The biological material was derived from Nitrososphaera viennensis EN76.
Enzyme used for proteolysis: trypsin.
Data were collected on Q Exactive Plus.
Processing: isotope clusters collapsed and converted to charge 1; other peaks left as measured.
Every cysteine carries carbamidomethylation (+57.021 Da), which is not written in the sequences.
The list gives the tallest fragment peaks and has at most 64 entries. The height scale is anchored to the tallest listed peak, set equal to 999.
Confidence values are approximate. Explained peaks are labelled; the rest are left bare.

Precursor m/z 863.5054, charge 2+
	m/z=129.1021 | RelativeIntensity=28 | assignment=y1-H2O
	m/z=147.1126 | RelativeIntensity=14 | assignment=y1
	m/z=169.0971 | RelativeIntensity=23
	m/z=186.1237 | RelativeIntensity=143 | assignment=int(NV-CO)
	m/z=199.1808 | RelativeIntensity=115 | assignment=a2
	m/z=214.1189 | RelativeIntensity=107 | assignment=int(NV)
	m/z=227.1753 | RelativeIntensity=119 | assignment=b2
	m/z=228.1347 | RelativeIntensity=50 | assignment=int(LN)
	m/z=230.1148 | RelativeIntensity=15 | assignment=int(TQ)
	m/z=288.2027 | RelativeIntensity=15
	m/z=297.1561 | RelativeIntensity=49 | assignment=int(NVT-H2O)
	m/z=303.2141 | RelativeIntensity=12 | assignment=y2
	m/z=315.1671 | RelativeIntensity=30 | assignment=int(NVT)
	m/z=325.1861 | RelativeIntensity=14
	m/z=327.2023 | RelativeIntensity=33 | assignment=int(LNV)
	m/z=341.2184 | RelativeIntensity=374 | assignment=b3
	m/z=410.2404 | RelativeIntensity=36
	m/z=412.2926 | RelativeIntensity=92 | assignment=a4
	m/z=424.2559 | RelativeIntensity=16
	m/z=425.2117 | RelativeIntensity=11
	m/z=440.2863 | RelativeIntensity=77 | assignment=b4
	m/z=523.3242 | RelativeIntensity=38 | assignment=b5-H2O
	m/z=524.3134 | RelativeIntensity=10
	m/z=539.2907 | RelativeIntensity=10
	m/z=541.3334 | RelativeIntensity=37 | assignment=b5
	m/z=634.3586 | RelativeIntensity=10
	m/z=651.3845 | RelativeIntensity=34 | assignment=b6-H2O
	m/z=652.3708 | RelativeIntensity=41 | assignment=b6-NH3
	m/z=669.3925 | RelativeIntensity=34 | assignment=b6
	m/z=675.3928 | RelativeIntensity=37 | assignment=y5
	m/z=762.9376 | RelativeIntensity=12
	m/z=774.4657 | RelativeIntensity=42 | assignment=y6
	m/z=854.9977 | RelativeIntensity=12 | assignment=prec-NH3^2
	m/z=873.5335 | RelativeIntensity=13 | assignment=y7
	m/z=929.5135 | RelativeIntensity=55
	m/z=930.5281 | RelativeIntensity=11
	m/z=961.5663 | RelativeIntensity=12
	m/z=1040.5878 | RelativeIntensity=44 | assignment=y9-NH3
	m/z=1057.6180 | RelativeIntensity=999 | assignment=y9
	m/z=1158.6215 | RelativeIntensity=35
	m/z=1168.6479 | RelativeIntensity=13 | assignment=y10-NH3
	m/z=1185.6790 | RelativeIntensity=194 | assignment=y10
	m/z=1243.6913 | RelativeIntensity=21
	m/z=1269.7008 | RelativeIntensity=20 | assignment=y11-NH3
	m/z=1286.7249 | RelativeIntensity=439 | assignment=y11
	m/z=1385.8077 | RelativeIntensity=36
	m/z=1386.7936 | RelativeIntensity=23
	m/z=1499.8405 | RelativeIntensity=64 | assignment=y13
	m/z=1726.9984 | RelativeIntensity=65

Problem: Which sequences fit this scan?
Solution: LLNVTQPSVVQMLRK (almost certain, 99%)